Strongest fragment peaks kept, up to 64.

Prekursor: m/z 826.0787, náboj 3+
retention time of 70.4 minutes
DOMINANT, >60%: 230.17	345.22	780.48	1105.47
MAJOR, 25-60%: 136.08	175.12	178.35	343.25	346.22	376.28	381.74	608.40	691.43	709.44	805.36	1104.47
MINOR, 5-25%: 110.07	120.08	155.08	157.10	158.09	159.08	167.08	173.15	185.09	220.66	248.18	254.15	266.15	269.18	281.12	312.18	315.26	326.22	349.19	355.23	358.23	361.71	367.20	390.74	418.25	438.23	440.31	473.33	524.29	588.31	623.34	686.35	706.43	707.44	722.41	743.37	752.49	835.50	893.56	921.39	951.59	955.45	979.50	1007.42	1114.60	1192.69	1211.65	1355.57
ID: [+229.1629]-LPPATALGTASYPSDGC[+57.0215]GADGLR (99%)
Modified residues: a TMT 6/10/11-plex tag on the N-terminus and carbamidomethylation on C17
Calculated mass: 2475.2267 Da
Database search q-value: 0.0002
Precursor neutral mass: 2475.214 Da
Marked peaks:
| m/z | ion |
|---|---|
| 175.12 | y1 |
| 345.22 | y3 |
| 266.15 | y5^2 |
| 588.31 | y6 |
| 805.36 | y8 |
| 1007.42 | y10 |
| 1104.47 | y11 |
| 343.25 | b1 |
| 440.31 | b2 |
| 608.40 | b4 |
| 709.44 | b5 |
| 780.48 | b6 |
| 893.56 | b7 |
| 158.09 | y1-NH3 |
| 691.43 | b5-H2O |
| 315.26 | a1 |
| 752.49 | a6 |
| 157.10 | int PS-CO |
| 159.08 | int GT |
| 167.08 | int PS-H2O |
| 185.09 | int PS |
| 367.20 | int PPAT |
| 438.23 | int PPATA |
| 136.08 | immonium Y |
| 230.17 | intact tag |
| 1105.47 | y11 iso1 |

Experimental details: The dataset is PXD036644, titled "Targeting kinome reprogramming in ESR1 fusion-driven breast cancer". The study's record names Homo sapiens and Mus musculus. The protease used was trypsin. Spectra were acquired by HCD fragmentation; the instrument was LTQ Orbitrap.